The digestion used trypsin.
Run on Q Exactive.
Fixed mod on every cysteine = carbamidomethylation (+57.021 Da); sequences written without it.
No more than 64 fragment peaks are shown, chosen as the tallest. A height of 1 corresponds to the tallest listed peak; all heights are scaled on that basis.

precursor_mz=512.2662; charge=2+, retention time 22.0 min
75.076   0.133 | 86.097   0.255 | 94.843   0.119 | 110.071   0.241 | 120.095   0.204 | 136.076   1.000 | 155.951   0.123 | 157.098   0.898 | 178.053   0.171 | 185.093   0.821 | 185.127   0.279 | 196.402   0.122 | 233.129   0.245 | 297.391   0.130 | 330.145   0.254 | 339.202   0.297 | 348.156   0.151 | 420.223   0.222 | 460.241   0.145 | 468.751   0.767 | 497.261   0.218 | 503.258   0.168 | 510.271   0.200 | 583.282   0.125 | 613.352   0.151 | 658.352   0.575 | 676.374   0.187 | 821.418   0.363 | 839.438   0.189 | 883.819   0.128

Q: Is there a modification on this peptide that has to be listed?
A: Yes. To report: a heavy SILAC label on R7 and a heavy SILAC label on R10.

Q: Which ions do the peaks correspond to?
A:
136.076: immonium Y
157.098: a2
185.093: b2
185.127: y1
330.145: b3-H2O
339.202: y3
348.156: b3
420.223: y8^2
460.241: y9-NH3^2
468.751: y9^2
503.258: p-H2O^2
676.374: y7
839.438: y8

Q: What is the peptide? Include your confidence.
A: {"SPYGGGR(+10.01)PGR(+10.01)": 0.99}

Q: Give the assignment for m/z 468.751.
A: You are looking at y9^2 at m/z 468.751, which corresponds to the last 9 residues (PYGGGRPGR), charge 2+.